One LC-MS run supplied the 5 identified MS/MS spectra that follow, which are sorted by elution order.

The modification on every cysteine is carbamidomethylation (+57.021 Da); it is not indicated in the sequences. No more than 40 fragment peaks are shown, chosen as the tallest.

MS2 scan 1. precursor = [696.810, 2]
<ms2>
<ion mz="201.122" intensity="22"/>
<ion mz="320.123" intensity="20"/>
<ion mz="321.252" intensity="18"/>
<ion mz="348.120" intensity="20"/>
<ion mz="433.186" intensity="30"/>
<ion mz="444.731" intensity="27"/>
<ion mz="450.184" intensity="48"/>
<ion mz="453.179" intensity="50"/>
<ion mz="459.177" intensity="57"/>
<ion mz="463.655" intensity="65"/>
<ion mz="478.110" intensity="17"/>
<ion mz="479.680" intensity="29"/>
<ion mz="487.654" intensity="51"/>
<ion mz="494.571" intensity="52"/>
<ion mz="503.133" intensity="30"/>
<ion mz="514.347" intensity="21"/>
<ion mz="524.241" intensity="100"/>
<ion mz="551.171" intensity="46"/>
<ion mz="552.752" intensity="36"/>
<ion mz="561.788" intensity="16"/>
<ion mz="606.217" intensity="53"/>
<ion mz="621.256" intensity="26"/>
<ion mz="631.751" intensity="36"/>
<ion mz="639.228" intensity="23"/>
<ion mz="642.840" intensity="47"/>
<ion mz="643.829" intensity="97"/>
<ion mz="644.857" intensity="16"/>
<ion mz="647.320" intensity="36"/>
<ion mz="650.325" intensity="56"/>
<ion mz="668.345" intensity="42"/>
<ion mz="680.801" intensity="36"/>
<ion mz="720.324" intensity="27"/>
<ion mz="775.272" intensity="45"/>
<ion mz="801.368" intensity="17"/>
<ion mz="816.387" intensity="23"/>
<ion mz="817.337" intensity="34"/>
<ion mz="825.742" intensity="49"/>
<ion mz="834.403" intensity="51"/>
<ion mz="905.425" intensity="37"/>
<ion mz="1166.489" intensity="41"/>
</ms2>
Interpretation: DIDDTLQENDSK (90%)
Modifications: none
Formula: C55H89N15O27
Share of listed intensity explained: 9%
Precursor neutral mass: 1391.605 Da
What each peak is: [(201.122, "a2"), (459.177, "b4"), (720.324, "y6"), (801.368, "b7"), (816.387, "y7-NH3")]

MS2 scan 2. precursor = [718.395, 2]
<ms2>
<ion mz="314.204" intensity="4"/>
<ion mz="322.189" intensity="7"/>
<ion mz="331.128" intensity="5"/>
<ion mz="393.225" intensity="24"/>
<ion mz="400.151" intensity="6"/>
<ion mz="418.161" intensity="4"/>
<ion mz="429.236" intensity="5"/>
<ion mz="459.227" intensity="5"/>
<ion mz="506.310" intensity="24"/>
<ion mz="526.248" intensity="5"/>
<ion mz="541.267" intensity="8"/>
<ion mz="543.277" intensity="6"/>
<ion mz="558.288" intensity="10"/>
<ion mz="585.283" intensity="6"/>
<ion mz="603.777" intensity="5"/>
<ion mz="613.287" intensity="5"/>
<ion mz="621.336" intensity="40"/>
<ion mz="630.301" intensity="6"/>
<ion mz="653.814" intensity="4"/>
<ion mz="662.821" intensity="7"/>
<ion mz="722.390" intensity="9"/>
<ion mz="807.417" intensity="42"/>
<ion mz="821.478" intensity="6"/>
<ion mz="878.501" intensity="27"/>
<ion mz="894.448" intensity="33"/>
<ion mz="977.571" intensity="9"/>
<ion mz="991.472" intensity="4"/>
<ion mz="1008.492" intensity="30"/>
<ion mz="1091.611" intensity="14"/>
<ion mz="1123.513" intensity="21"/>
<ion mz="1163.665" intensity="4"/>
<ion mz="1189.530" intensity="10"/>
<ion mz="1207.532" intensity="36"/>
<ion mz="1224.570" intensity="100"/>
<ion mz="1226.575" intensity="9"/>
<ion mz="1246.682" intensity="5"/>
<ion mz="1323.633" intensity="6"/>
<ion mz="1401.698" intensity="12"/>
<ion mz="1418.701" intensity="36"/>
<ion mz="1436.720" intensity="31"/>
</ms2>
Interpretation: TATANVGVDFSILK (90%)
Modifications: none
Formula: C64H106N16O21
Share of listed intensity explained: 12%
Source protein: SusC-like TonB-dependent receptor (Fjoh_3127, A5FF77)
Precursor neutral mass: 1434.775 Da
What each peak is: [(541.267, "b6-NH3"), (558.288, "b6"), (821.478, "y7"), (878.501, "y8"), (977.571, "y9"), (1091.611, "y10"), (1246.682, "y12-NH3")]
Apparently also in the isolation window: LVTDNSWDIAFR, 2+, precursor 718.86. Ions: y2 322.189, y3 393.225, b4 429.236, y4 506.310, b5 543.277, y5 621.336, y6 807.417, y7 894.448, y8 1008.492, y9 1123.513, y10 1224.570, y11 1323.633

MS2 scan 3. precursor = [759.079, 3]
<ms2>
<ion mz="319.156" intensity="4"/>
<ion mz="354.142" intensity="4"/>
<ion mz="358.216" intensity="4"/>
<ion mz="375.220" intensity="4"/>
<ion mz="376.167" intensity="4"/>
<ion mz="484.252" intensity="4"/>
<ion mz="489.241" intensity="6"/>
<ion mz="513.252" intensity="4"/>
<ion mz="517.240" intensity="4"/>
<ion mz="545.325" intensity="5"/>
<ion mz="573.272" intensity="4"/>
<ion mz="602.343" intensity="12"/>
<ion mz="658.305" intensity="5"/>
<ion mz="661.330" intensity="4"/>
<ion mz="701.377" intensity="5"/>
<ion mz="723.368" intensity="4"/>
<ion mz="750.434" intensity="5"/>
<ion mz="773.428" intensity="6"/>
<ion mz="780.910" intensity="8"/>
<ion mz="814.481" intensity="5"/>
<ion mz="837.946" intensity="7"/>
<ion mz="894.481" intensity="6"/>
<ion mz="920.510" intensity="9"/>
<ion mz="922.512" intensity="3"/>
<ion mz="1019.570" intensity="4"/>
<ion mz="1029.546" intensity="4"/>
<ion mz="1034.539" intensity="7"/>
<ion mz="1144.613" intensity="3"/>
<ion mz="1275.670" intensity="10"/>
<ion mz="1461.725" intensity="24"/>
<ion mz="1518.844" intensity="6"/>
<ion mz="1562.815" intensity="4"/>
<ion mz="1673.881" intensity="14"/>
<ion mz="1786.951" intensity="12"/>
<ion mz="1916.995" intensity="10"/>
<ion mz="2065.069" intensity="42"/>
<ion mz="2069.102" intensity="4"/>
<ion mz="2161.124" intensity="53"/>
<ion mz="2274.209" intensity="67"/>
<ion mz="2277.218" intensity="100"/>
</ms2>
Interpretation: IPFMLIVGEEEEKNGTISIR (90%)
Modifications: none
Formula: C101H167N25O32S
Share of listed intensity explained: 27%
Source protein: Threonine--tRNA ligase (thrS, A5FP01)
Precursor neutral mass: 2274.215 Da
What each peak is: [(358.216, "b3"), (602.343, "b5"), (780.910, "y14^2+"), (814.481, "b7"), (1275.670, "y11"), (1461.725, "y13"), (1673.881, "y15"), (1786.951, "y16"), (2065.069, "y18")]

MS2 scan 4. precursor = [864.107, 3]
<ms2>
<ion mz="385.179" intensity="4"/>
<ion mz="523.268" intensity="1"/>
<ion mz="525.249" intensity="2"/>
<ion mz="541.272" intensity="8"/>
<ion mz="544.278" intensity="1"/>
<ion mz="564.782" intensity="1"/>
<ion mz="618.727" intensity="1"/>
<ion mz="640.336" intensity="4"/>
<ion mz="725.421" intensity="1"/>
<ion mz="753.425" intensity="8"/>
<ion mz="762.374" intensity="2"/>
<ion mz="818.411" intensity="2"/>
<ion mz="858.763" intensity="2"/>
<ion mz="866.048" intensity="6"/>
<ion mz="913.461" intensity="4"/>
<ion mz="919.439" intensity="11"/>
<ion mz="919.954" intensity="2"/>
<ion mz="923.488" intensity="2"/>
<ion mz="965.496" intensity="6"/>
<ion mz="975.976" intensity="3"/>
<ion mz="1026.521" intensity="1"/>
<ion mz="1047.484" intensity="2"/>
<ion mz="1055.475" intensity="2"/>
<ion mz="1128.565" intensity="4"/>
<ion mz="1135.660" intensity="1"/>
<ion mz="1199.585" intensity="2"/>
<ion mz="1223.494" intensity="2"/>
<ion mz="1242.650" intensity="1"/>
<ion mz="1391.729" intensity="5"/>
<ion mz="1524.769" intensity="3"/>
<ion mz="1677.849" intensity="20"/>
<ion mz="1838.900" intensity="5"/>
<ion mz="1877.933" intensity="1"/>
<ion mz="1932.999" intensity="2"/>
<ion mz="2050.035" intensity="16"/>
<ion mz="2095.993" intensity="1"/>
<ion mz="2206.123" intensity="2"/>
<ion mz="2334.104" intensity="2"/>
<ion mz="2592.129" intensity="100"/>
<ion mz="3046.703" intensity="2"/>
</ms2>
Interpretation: GQAQGVVICPGPNLAYFDQEVSLK (90%)
Modifications: only the fixed ones
Formula: C115H180N30O36S
Share of listed intensity explained: 41%
Source protein: Uncharacterized protein (SAMN05444388_11124, A0A1M5T826)
Precursor neutral mass: 2589.299 Da
What each peak is: [(385.179, "b4"), (523.268, "b6-H2O"), (541.272, "b6"), (564.782, "y9^2+"), (640.336, "b7"), (753.425, "b8"), (818.411, "y7"), (913.461, "b9"), (919.439, "y16^2+"), (965.496, "y8"), (975.976, "y17^2+"), (1128.565, "y9"), (1199.585, "y10"), (1391.729, "b14"), (1677.849, "y15"), (2050.035, "y18"), (2206.123, "y20")]

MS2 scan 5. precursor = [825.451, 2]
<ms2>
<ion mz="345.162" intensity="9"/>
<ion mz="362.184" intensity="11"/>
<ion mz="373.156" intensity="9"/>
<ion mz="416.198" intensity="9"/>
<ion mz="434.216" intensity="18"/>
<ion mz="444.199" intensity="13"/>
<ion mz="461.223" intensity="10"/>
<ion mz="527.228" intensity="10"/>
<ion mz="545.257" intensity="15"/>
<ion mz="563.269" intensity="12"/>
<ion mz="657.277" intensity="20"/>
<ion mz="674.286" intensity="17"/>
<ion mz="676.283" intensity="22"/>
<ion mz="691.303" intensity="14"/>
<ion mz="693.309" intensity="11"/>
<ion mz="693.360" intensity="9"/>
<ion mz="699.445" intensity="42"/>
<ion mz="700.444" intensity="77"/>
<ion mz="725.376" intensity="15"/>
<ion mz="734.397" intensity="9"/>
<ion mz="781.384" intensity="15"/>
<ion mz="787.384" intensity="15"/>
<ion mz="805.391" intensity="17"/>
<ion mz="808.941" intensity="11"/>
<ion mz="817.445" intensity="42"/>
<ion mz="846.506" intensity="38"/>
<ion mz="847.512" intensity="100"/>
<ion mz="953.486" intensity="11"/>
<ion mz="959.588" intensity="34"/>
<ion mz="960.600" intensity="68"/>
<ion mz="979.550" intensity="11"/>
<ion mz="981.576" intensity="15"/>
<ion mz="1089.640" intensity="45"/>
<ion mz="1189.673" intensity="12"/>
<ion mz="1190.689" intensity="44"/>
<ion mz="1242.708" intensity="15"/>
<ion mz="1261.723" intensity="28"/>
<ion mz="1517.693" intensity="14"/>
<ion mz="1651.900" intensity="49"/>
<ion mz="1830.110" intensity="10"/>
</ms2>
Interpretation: ANGFATEIFPIGALTK (90%)
Modifications: none
Formula: C77H120N18O22
Share of listed intensity explained: 20%
Source protein: Dihydroorotase (SAMN05444388_105193, A0A1M5P0L5)
Precursor neutral mass: 1648.887 Da
What each peak is: [(373.156, "b4-NH3"), (461.223, "b5"), (674.286, "b7-NH3"), (691.303, "b7"), (699.445, "y7"), (846.506, "y8"), (959.588, "y9"), (1189.673, "y11"), (1242.708, "y12-H2O")]

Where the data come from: Organism(s): Flavobacterium johnsoniae. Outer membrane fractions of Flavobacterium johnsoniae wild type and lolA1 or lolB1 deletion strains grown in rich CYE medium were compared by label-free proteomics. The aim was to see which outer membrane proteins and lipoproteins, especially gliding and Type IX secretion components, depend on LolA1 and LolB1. Proteins were subjected to digestion with trypsin. The data come from timsTOF Pro.